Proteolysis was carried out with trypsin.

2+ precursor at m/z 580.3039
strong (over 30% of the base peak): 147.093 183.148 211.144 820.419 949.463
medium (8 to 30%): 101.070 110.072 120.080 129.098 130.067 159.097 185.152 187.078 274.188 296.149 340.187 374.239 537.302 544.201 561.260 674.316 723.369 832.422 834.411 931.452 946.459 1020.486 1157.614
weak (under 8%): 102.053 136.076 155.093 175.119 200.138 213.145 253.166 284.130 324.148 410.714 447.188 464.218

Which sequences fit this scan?
PIEPGEYNIK 99%

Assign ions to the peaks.
y7: 820.419
a2: 183.148
b2: 211.144
y8: 949.463
y8-H2O: 931.452
b3: 340.187
y6: 723.369
int(PGEYNI): 674.316
y4: 537.302
y3: 374.239
imm Y: 136.076
y7++: 410.714
int(PGEY): 447.188

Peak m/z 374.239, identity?
It is y3 at m/z 374.239: the last 3 residues (NIK), charge 1+.